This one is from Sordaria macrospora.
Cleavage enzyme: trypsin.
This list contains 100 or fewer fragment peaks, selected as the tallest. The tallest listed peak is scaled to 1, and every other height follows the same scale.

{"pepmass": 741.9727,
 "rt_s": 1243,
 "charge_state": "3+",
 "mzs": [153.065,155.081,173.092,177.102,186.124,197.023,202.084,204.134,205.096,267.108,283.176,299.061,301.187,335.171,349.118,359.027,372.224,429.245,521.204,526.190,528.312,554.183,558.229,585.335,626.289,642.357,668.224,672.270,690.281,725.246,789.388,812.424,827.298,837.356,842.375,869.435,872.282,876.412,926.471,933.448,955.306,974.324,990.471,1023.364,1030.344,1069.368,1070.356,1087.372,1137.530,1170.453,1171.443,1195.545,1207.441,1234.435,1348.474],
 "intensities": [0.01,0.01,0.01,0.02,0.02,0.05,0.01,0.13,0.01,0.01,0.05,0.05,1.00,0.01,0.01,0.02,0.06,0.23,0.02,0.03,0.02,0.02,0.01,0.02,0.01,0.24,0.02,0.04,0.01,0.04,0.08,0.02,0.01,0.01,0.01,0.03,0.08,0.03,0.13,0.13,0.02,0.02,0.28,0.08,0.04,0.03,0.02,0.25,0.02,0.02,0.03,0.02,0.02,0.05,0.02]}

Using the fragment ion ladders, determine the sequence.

The 3+ precursor at m/z 741.9727 corresponds to a neutral mass of 2222.896 Da.

Start at 19.018 (water plus a proton) and follow the y series from the C-terminus:
y2 204.134: +185.116 = a gap that may be G + K (this step gives no order)
y3 301.187: +97.053 = P
y4 372.224: +71.037 = A
y5 429.245: +57.021 = G
y6 528.312: +99.067 = V
y7 585.335: +57.023 = G
y8 642.357: +57.022 = G
y9 789.388: +147.031 = M(+15.99)
y10 876.412: +87.024 = S
y11 933.448: +57.036 = G
y12 990.471: +57.023 = G
y13 1137.530: +147.059 = F
Beyond the last y ion, up to the whole peptide (MH+): 1086.37 = an unassigned stretch

b fragments, read from the N-terminus, starting with one proton (1.007):
b? 554.183: +553.176 = an unassigned stretch
b? 668.224: +114.041 = perhaps N, or G + G
b? 725.246: +57.022 = G
b? 872.282: +147.036 = M(+15.99)
b? 1030.344: +158.062 = a gap that may be A + S, or G + T (this step gives no order)
b? 1087.372: +57.028 = G
b? 1234.435: +147.063 = F
b? 1348.474: +114.039 = perhaps N, or G + G

What the steps support is (553.176 Da)(114.041 Da)GM(+15.99)(158.062 Da)GFGGSM(+15.99)GGVGAP(185.116 Da); they leave the rest open.

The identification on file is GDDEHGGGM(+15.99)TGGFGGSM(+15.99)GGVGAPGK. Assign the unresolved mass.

553.176 = GDDEH (calculated 553.177)
114.041 = GG (calculated 114.043)
158.062 = TG (calculated 158.069)
185.116 = GK (calculated 185.116)
The whole peptide comes to 2222.896 Da, against 2222.896 measured.

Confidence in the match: 0.99
Peak identities: 301.187 (y3), 990.471 (y12), 1087.372 (b12), 642.357 (y8), 429.245 (y5), 926.471 (y12-CH4SO), 933.448 (y11), 204.134 (y2), 872.282 (b9), 789.388 (y9), 372.224 (y4), 1234.435 (b13), 283.176 (y3-H2O), 1030.344 (b11), 725.246 (b8), 1069.368 (b12-H2O), 876.412 (y10), 526.190 (a5), 668.224 (b7), 1348.474 (b15), 554.183 (b5), 528.312 (y6), 585.335 (y7), 1137.530 (y13), 177.102 (internal-GF-CO), 955.306 (b10-H2O), 186.124 (y2-H2O), 812.424 (y10-CH4SO), 349.118 (internal-GGSM(+15.99)), 155.081 (internal-PG), 626.289 (y15++), 202.084 (internal-GGS), 267.108 (internal-EH), 205.096 (internal-GF)